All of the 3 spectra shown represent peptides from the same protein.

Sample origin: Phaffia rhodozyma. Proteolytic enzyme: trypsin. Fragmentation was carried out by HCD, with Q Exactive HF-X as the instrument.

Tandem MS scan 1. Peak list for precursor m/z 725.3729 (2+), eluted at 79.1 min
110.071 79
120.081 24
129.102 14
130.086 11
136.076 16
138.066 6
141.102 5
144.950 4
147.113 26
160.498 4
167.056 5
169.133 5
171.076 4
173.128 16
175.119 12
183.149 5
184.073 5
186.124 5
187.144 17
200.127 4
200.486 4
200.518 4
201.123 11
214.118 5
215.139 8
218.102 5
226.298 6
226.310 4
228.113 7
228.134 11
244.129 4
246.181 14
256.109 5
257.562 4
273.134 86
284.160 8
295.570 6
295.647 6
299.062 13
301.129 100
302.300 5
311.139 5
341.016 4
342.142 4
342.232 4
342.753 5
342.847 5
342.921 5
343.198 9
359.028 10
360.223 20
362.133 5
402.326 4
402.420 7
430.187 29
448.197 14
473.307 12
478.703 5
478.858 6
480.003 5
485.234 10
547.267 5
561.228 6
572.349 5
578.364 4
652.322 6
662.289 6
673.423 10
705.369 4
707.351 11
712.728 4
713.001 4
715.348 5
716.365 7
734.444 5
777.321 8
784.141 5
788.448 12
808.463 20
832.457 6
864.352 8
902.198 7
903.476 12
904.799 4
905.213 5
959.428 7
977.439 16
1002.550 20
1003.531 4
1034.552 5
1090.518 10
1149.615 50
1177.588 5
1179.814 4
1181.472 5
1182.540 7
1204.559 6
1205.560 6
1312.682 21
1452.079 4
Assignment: HYFVDDSLLNVK (99%)
Fragment ions:
110.07: H immonium
120.08: F immonium
129.10: y1-H2O
130.09: y1-NH3
136.08: Y immonium
147.11: y1
173.13: SL-CO internal
186.12: NV-CO internal
201.12: SL internal
214.12: NV internal
228.13: LN internal
246.18: y2
273.13: a2
301.13: b2
311.14: YF internal
343.20: y3-NH3
360.22: y3
430.19: b3-H2O
448.20: b3
473.31: y4
547.27: b4
652.32: b11(2+)
662.29: b5
673.42: y6
716.37: parent-H2O(2+)
777.32: b6
788.45: y7
864.35: b7
903.48: y8
959.43: b8-H2O
977.44: b8
1002.55: y9
1090.52: b9
1149.62: y10
1204.56: b10
1205.56: b10 M+1
1312.68: y11

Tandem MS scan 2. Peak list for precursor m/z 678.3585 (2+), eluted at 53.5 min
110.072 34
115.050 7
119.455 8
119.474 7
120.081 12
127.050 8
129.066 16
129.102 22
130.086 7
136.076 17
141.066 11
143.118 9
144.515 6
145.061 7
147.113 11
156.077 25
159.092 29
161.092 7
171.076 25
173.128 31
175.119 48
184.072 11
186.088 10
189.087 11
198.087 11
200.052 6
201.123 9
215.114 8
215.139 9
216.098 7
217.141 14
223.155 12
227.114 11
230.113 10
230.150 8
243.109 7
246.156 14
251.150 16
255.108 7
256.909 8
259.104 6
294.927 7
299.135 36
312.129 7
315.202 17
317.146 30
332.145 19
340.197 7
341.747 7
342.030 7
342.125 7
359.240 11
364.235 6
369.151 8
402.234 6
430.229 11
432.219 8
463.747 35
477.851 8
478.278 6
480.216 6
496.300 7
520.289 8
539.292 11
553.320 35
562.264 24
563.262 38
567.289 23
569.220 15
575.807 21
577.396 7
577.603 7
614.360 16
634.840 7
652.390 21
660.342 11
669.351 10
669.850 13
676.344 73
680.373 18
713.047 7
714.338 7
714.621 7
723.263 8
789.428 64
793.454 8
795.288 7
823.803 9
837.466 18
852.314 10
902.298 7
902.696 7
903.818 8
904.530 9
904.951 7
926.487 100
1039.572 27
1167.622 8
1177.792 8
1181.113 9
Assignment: STQIHILMQER (99%)
Fragment ions:
110.07: H immonium
161.09: a2
171.08: b2-H2O
175.12: y1
189.09: b2
223.16: IH-CO internal
230.11: TQ internal
251.15: IH internal
299.14: b3-H2O
317.15: b3
364.24: IHI internal
402.23: a4
430.23: b4
432.22: y3
463.75: y7(2+)
520.29: y8(2+)
539.29: a5
563.26: y4
567.29: b5
575.81: y9-NH3(2+)
634.84: y10(2+)
669.35: parent-H2O(2+)
669.85: parent-NH3(2+)
676.34: y5
680.37: b6
789.43: y6
793.45: b7
926.49: y7
1039.57: y8
1167.62: y9

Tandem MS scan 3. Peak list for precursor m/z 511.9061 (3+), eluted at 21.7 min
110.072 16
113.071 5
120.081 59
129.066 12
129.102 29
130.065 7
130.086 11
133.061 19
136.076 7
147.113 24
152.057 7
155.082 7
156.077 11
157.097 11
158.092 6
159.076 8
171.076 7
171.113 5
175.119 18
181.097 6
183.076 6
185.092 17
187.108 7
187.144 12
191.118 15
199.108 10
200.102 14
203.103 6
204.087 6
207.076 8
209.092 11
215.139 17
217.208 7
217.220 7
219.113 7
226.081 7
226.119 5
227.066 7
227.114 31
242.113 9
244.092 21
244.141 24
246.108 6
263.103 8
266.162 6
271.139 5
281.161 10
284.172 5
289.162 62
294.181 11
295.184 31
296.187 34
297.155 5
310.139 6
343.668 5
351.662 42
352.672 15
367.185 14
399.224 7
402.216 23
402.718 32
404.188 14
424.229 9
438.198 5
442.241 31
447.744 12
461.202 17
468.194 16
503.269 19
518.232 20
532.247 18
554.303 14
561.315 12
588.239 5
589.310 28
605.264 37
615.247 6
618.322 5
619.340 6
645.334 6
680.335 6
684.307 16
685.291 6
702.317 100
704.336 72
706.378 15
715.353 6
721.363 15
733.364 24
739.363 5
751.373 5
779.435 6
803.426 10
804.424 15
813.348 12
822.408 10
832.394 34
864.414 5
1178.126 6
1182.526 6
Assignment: SRPTFDQPSNDNR (99%)
Fragment ions:
120.08: F immonium
157.10: PS-CO internal
158.09: y1-NH3
171.11: PT-CO internal
175.12: y1
181.10: PT-H2O internal
185.09: PS internal
199.11: PT internal
226.12: QP internal
227.11: b2-NH3
244.09: DQ internal
244.14: b2
263.10: FD internal
289.16: y2
343.67: b6-H2O(2+)
351.66: y6(2+)
352.67: b6(2+)
404.19: y3
424.23: b4-H2O
442.24: b4
461.20: PTFD internal
518.23: y4
561.32: a5
588.24: y5-NH3
589.31: b5
605.26: y5
684.31: y6-H2O
685.29: y6-NH3
702.32: y6
704.34: b6
813.35: y7-NH3
832.39: b7

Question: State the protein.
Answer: Haloacid dehalogenase-like hydrolase (A0A0F7SUF8).

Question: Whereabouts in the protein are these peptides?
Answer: SRPTFDQPSNDNR (14-26), STQIHILMQER (41-51), HYFVDDSLLNVK (196-207).

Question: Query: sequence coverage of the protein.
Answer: Covered: 36 of 266 residues = 14%.